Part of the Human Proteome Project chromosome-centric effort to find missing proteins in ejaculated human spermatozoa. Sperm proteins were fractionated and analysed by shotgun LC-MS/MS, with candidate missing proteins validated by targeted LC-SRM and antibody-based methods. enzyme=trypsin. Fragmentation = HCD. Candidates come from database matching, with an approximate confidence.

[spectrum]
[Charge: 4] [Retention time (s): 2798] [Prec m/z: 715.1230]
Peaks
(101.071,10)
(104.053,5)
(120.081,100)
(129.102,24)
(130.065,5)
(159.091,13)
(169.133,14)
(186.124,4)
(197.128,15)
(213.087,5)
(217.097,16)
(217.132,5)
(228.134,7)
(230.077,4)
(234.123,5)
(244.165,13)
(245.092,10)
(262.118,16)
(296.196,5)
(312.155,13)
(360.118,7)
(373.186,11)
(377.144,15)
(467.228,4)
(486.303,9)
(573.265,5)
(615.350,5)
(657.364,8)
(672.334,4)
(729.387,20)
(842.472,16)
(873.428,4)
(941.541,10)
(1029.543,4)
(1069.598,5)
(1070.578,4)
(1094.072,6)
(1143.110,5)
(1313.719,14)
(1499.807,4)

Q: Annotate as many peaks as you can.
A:
120.08 immonium F
129.10 y1-H2O
729.39 y7
842.47 y8
262.12 b2
197.13 internal-PV
377.14 b3
1313.72 y12
169.13 internal-PV-CO
159.09 immonium W
244.17 y2
312.16 internal-DPV
373.19 internal-PFQ
941.54 y9
101.07 immonium Q
245.09 b2-NH3
486.30 y5
657.36 y12^2
228.13 internal-VQ
360.12 b3-NH3
296.20 internal-PVV
1143.11 y20^2
615.35 y6
104.05 immonium M
573.27 b5
213.09 internal-DP
234.12 a2
1069.60 y10
1499.81 y13
230.08 internal-ND
672.33 b6
186.12 internal-GK
1029.54 y18^2

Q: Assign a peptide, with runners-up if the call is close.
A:
  FNDPVVQADMKLWPFQVINEGGKPK (confidence 99%)

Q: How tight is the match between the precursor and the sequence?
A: m/z (calc) = 715.1231; error = -0.1 ppm.

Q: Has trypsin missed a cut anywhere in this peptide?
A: Missed cleavages: 1; C-terminal to K11.

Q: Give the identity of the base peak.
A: That's immonium F at m/z 120.081, in other words the immonium ion of phenylalanine.